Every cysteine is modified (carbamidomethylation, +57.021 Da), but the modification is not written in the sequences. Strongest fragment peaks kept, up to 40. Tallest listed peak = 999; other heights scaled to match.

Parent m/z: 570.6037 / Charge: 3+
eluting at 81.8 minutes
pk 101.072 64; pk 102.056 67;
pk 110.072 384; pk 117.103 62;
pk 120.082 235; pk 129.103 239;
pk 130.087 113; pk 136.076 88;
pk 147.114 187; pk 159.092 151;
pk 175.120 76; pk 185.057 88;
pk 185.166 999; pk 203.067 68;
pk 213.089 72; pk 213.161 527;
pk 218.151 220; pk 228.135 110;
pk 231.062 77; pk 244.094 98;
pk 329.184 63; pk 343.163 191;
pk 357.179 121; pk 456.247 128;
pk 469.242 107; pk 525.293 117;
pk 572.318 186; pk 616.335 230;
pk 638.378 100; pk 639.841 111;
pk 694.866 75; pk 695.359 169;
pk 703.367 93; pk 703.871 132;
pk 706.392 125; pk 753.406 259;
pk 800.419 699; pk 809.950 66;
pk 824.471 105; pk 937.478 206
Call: DDNPDESIWLHNVR
Confidence: high
Chemical formula: C73H108N22O26; Monoisotopic mass: 1708.7805 Da; Precursor mass error: +5.1 ppm; Matched intensity: 14%; Backbone bonds with an ion: 4 of 13; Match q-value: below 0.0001; From protein: Ist2p (IST2, A0A1D8PE41); Location: 469-482; Neutral mass: 1708.789 Da
Marked peaks:
imm(E)	102.056
imm(H)	110.072
imm(W)	159.092
y1	175.120
a2	203.067
b2	231.062
y4	525.293
y5	638.378

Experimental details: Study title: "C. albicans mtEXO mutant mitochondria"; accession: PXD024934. In terms of species, the sample is from Candida albicans. Experimental condition: material: isolated mitochondria; extract: FASP trypsin digest. Enzyme used for proteolysis: trypsin. Fragmentation was carried out by HCD, with LTQ Orbitrap Elite as the instrument.